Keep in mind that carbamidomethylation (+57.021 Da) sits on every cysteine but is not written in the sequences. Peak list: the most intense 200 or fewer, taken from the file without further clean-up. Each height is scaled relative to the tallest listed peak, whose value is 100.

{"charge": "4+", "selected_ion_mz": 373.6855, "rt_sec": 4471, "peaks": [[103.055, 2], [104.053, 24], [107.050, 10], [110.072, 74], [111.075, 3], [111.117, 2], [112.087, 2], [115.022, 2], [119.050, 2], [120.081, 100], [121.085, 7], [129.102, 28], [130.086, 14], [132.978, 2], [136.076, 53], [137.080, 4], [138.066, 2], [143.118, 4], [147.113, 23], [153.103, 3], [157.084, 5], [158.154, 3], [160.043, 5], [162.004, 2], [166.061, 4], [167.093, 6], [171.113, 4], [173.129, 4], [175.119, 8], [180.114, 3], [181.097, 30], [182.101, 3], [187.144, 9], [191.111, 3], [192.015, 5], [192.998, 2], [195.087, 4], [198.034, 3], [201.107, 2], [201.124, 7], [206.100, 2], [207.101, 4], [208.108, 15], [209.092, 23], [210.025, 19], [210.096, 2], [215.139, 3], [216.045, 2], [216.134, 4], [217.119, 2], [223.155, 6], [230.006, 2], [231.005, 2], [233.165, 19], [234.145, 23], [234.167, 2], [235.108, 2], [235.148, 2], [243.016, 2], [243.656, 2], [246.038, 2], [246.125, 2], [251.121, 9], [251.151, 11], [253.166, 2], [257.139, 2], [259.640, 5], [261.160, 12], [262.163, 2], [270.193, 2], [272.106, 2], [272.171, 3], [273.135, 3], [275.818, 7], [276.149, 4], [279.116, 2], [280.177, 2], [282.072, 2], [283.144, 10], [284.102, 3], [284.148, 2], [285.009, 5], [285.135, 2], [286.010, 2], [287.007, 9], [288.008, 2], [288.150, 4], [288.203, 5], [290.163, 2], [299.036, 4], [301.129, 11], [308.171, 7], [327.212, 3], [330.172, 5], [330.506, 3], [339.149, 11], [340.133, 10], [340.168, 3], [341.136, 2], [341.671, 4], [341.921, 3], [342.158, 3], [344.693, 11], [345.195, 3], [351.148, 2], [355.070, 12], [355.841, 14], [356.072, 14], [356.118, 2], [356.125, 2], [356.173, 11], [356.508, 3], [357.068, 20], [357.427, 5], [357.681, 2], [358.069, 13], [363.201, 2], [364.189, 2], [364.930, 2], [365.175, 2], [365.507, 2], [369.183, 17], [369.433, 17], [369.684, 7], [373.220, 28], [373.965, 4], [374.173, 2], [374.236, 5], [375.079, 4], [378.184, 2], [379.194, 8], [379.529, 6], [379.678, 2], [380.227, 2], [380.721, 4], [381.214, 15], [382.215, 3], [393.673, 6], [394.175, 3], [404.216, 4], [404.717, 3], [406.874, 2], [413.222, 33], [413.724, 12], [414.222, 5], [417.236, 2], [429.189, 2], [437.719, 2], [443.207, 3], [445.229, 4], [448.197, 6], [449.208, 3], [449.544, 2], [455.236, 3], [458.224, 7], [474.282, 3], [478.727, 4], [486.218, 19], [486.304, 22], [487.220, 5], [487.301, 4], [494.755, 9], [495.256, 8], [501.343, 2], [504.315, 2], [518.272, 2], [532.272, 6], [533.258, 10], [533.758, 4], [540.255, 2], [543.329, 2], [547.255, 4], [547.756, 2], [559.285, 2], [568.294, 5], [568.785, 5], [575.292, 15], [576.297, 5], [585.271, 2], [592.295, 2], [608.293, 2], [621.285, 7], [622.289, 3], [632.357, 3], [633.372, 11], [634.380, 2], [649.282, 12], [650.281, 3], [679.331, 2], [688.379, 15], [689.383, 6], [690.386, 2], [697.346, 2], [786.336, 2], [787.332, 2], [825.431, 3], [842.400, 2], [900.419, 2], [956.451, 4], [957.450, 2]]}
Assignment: QPMFYHLGHFSK (near certain)
PTMs: none
Elemental formula: C71H98N18O16S
Calculated monoisotopic mass: 1490.7129 Da
Mass error: +0.0 ppm
Intensity explained: 62%
Bond coverage: 10 of 11
Neutral mass: 1490.713 Da
What each peak is:
147.113	y1 +K
234.145	y2 +S
381.214	y3 +F
191.111	y3^2
518.272	y4 +H
259.640	y4^2
575.292	y5 +G
288.150	y5^2
688.379	y6 +L
344.693	y6^2
825.431	y7 +H
413.222	y7^2
275.818	y7^3
494.755	y8^2 +Y
330.172	y8^3
568.294	y9^2 +F
379.194	y9^3
341.671	y11^4 +PM
449.208	b11^3
129.102	y1-H2O
130.086	y1-NH3
216.134	y2-H2O
217.119	y2-NH3
363.201	y3-H2O
364.189	y3-NH3
404.216	y7-H2O^2
559.285	y9-H2O^2
208.108	b2-H2O
209.092	b2-NH3
339.149	b3-H2O
340.133	b3-NH3
486.218	b4-H2O
649.282	b5-H2O
786.336	b6-H2O
393.673	b6-H2O^2
956.451	b8-H2O
478.727	b8-H2O^2
547.255	b9-H2O^2
621.285	b10-NH3^2
369.183	precursor-H2O^4
369.433	precursor-NH3^4
143.118	int. LG-CO
167.093	int. GH-CO
171.113	int. LG
195.087	int. GH
223.155	int. HL-CO
235.108	int. FS
251.121	int. MF-CO
251.151	int. HL
257.139	int. HF-CO
273.135	int. YH-CO
279.116	int. MF
285.135	int. HF
301.129	int. YH
308.171	int. HLG
342.158	int. GHF
429.189	int. GHFS
445.229	int. HLGH
448.197	int. FYH
104.053	imm. M
110.072	imm. H
120.081	imm. F
136.076	imm. Y
111.075	imm. H isotope
121.085	imm. F isotope
137.080	imm. Y isotope
210.096	b2-NH3 isotope
235.148	y2 isotope
276.149	y7^3 isotope
330.506	y8^3 isotope
341.136	b3-NH3 isotope
341.921	y11^4 isotope
345.195	y6^2 isotope
369.684	precursor-NH3^4 isotope
379.529	y9^3 isotope
382.215	y3 isotope
394.175	b6-H2O^2 isotope
404.717	y7-H2O^2 isotope
413.724	y7^2 isotope
414.222	y7^2 2nd isotope
449.544	b11^3 isotope
487.220	b4-H2O isotope
495.256	y8^2 isotope
547.756	b9-H2O^2 isotope
576.297	y5 isotope
650.281	b5-H2O isotope
689.383	y6 isotope
690.386	y6 2nd isotope
787.332	b6-H2O isotope
957.450	b8-H2O isotope

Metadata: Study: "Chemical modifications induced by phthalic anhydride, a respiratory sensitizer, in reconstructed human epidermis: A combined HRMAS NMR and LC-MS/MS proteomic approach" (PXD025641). The sample under study is from Homo sapiens. Conditions of this sample: material: reconstructed human epidermis. Digestion protease: trypsin. Instrument of acquisition: Q Exactive HF.